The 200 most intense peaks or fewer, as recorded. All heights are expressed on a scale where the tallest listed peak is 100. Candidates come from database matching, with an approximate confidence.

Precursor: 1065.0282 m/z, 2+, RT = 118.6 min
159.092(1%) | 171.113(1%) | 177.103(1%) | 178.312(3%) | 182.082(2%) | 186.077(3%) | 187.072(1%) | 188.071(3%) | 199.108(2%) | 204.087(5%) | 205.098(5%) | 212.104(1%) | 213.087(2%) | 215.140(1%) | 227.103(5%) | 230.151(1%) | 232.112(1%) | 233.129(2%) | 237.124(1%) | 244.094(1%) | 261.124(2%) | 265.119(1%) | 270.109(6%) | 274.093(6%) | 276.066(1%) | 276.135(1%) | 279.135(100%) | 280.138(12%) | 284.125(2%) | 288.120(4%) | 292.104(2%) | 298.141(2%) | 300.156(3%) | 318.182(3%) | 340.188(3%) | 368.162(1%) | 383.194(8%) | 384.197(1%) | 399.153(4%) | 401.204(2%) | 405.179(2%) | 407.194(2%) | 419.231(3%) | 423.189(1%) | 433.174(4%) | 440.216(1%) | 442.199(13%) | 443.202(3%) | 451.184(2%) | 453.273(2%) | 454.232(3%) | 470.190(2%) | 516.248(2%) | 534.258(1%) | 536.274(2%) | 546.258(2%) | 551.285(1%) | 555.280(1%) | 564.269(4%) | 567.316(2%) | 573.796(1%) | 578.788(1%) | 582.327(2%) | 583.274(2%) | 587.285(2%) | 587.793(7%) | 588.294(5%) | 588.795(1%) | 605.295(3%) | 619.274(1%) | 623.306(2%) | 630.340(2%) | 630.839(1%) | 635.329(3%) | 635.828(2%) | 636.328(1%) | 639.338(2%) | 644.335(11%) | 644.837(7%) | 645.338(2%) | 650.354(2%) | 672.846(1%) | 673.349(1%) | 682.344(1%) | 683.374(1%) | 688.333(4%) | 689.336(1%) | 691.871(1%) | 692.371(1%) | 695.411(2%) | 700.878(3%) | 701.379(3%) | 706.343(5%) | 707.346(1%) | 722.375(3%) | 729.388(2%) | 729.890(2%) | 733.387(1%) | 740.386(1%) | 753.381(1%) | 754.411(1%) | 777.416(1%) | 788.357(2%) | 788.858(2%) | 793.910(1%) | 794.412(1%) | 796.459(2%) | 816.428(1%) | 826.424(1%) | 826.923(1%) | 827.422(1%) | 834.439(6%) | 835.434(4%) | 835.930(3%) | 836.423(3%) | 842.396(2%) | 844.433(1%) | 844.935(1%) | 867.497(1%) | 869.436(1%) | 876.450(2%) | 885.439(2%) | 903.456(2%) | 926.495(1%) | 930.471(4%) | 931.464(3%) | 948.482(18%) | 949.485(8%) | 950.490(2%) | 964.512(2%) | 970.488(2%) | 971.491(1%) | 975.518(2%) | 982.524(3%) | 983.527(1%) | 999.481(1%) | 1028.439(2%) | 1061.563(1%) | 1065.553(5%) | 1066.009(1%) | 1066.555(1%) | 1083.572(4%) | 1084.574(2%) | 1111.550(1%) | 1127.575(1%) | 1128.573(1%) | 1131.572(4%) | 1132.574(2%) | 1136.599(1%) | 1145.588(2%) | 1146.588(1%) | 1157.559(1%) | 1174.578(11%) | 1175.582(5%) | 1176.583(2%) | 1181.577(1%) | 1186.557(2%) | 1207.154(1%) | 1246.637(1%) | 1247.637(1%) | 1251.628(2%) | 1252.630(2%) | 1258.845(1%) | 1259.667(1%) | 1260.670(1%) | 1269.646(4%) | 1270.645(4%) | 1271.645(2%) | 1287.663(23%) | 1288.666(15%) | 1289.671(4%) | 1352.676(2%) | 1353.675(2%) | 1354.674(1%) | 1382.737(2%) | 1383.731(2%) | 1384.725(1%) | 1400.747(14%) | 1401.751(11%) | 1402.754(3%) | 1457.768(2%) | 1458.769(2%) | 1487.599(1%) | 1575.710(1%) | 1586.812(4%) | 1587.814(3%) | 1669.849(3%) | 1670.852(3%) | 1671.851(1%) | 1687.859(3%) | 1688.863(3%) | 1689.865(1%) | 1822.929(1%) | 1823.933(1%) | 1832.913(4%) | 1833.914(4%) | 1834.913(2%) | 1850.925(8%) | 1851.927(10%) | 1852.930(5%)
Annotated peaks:
  182.082 y1 +Y
  279.135 y2 +P
  442.199 y3 +Y
  842.396 y7
  1181.577 y10 +PEI
  205.098 b2 +GF
  318.182 b3 +L
  419.231 b4 +T
  534.258 b5 +D
  605.295 b6 +A
  706.343 b7 +T
  834.439 b8 +K
  948.482 b9 +N
  1174.578 b11 +PE
  587.793 b11^2
  1287.663 b12 +I
  644.335 b12^2
  1400.747 b13 +I
  700.878 b13^2
  1457.768 b14 +G
  729.388 b14^2
  1586.812 b15 +E
  793.910 b15^2
  1687.859 b16 +T
  844.433 b16^2
  1850.925 b17 +Y
  261.124 y2-18
  516.248 b5-18
  587.285 b6-18
  688.333 b7-18
  816.428 b8-18
  930.471 b9-18
  931.464 b9-17
  1157.559 b11-17
  578.788 b11-18^2
  1269.646 b12-18
  635.329 b12-18^2
  1382.737 b13-18
  1383.731 b13-17
  691.871 b13-18^2
  1669.849 b16-18
  1832.913 b17-18
  177.103 a2
  1146.588 a11
  1259.667 a12
  1822.929 a17
  171.113 internal-IG
  187.072 internal-DA
  199.108 internal-PE-28
  212.104 internal-NP
  215.140 internal-LT
  227.103 internal-PE
  230.151 internal-TK
  237.124 internal-TY-28
  265.119 internal-TY
  270.109 internal-TDA-18
  288.120 internal-TDA
  300.156 internal-IGE
  340.188 internal-PEI
  401.204 internal-LTDA
  451.184 internal-GETY
  453.273 internal-PEII
  454.232 internal-NPEI
  639.338 internal-PEIIGE
  280.138 y2 M+1
  443.202 y3 M+1
  588.294 b11^2 M+1
  588.795 b11^2 M+2
  635.828 b12-18^2 M+1
  636.328 b12-18^2 M+2
  644.837 b12^2 M+1
  645.338 b12^2 M+2
  689.336 b7-18 M+1
  692.371 b13-18^2 M+1
  701.379 b13^2 M+1
  707.346 b7 M+1
  729.890 b14^2 M+1
  794.412 b15^2 M+1
  844.935 b16^2 M+1
  949.485 b9 M+1
  950.490 b9 M+2
  1175.582 b11 M+1
  1176.583 b11 M+2
  1260.670 a12 M+1
  1270.645 b12-18 M+1
  1271.645 b12-18 M+2
  1288.666 b12 M+1
  1289.671 b12 M+2
  1384.725 b13-17 M+1
  1401.751 b13 M+1
  1402.754 b13 M+2
  1458.769 b14 M+1
  1587.814 b15 M+1
  1670.852 b16-18 M+1
  1671.851 b16-18 M+2
  1688.863 b16 M+1
  1689.865 b16 M+2
  1823.933 a17 M+1
  1833.914 b17-18 M+1
  1834.913 b17-18 M+2
  1851.927 b17 M+1
  1852.930 b17 M+2
Peptide call: GFLTDATKNPEIIGETYPY
Confidence: very strong
Chemical formula: C98H145N21O32
Matched intensity: 72%
Bond coverage: 16 of 18
From protein: FRAS1-related extracellular matrix protein 2 (FREM2, Q5SZK8)
Organism: Homo sapiens
Measured neutral mass: 2128.042 Da
Stretches of unproven order: G1-F2, P10-E11

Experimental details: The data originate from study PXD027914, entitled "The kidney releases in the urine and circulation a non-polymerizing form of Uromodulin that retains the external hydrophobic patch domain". Sample from Homo sapiens. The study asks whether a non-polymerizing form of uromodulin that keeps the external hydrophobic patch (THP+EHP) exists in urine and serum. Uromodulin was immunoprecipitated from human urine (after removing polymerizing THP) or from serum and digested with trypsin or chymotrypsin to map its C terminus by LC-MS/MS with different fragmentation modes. The protein sample was treated with chymotrypsin for digestion. Precursors were fragmented using HCD.